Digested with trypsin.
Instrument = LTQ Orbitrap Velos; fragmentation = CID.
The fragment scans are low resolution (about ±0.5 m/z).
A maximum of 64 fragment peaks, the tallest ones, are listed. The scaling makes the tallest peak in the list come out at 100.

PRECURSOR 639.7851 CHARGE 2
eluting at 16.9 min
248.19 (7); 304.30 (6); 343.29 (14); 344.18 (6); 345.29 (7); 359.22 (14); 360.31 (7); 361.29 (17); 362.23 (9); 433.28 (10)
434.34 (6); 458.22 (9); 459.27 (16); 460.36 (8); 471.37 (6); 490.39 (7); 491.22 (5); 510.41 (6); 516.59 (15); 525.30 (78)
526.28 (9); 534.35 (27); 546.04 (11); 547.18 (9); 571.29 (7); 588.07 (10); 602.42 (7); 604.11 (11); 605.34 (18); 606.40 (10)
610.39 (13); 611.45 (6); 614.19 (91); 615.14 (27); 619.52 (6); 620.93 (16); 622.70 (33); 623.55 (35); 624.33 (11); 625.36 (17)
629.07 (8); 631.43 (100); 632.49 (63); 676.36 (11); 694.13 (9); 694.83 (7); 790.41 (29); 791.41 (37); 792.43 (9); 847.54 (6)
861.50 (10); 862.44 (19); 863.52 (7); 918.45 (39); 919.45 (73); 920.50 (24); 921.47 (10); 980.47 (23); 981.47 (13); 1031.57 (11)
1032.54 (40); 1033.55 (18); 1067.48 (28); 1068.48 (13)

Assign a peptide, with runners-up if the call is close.
1. C(cam)SLGADELEER	0.99

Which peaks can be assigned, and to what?
  304.30 y2 +ER
  433.28 y3 +E
  790.41 y6 +DEL
  861.50 y7 +A
  918.45 y8 +G
  1031.57 y9 +L
  516.59 y9++
  248.19 b2 +C(cam)S
  361.29 b3 +L
  604.11 b6 +GAD
  343.29 b3-H2O
  471.37 b5-H2O

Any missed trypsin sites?
Count: 0.

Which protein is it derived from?
Hypothetical_protein_-_conserved (LINF_340013300, A0A6L0XYQ8), residues 337 to 347.

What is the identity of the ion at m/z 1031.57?
The identity of the m/z 1031.57 peak is y9: the last 9 residues (LGADELEER), charge 1+.

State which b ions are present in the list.
b2, b3 and b6.